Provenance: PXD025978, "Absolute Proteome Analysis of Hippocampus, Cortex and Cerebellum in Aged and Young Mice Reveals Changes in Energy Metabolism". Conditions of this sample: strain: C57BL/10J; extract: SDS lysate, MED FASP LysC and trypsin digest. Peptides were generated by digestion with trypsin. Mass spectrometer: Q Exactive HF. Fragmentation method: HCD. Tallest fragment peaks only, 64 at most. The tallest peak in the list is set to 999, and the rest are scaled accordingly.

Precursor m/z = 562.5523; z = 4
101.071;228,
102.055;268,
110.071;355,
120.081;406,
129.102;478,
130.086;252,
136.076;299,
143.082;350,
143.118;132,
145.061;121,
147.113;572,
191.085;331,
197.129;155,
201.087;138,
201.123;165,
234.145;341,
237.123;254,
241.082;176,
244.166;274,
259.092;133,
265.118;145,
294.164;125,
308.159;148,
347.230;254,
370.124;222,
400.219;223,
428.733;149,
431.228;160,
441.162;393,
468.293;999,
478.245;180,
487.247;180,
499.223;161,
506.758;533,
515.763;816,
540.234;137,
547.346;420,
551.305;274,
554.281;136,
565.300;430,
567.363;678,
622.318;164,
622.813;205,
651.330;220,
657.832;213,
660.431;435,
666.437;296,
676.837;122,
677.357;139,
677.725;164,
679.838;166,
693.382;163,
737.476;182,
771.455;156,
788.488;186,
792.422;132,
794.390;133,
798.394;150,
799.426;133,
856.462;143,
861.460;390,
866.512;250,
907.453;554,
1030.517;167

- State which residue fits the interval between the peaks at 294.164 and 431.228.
  Delta = 137.064; match: histidine (H) (residue mass 137.059).

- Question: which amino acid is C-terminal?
  K (lysine).

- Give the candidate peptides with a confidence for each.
  * HRHPSLASSGVN[+0.9840]GGTQLSILSK: 0.95

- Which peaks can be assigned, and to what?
  147.113 [y1], 234.145 [y2], 347.230 [y3], 547.346 [y5], 660.431 [y6], 788.488 [y7], 294.164 [b2], 431.228 [b3], 308.159 [b5^2], 799.426 [b7], 400.219 [b7^2], 487.247 [b9^2], 1030.517 [b10], 515.763 [b10^2], 565.300 [b11^2], 622.813 [b12^2], 651.330 [b13^2], 679.838 [b14^2], 794.390 [b16^2], 129.102 [y1-18], 130.086 [y1-17], 771.455 [y7-17], 478.245 [b9-18^2], 506.758 [b10-18^2], 101.071 [imm. Q], 110.071 [imm. H]

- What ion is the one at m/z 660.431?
  The peak at m/z 660.431 is the ion y6, which here means the last 6 residues (LSILSK), charge 1+.

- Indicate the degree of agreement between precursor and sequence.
  The m/z calculates to 562.5515, so the error is +1.5 ppm.

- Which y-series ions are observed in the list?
  y1, y2, y3, y5, y6 and y7.

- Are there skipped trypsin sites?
  The number of missed sites is 1: after R2.